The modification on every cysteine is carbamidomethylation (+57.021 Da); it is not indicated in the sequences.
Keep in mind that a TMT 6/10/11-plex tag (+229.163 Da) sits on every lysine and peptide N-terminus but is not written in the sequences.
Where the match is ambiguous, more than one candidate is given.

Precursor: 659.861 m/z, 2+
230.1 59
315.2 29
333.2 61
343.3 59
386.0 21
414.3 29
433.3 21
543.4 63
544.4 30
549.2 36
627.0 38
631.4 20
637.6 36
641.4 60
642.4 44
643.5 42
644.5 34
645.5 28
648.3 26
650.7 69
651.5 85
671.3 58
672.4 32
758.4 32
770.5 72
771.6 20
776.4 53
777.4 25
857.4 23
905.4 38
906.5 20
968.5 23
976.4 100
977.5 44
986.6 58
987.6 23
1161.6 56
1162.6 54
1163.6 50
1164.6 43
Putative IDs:
- LAEQVSESAR, probability 99%
Modifications: only the fixed ones; Formula: C52[13C]4H96N15[15N]O20; Calculated mass: 1317.7091 Da; Matched intensity: 59%; Cleavages seen: 7 of 9; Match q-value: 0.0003; Measured neutral mass: 1317.707 Da; Order not fixed by the main ion series: S8-R10
Explained peaks: 315.2 = a1, 333.2 = y3, 343.3 = b1, 414.3 = b2, 543.4 = b3, 544.4 = b3 iso1, 549.2 = y5, 631.4 = y6-NH3, 648.3 = y6, 650.7 = precursor-H2O++, 671.3 = b4, 672.4 = b4 iso1, 770.5 = b5, 771.6 = b5 iso1, 776.4 = y7, 777.4 = y7 iso1, 857.4 = b6, 905.4 = y8, 906.5 = y8 iso1, 968.5 = b7-H2O, 976.4 = y9, 977.5 = y9 iso1, 986.6 = b7, 987.6 = b7 iso1

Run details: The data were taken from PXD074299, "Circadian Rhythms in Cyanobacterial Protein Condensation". Organism: Synechococcus elongatus PCC 7942 = FACHB-805. Recorded for this sample: strain: PCC 7942; time: dawn; extract: insoluble pellet fraction. Proteins were proteolysed with trypsin. The fragmentation method was CID, and the measurements were made on Orbitrap Fusion Lumos. Fragment m/z values are accurate only to about 0.5.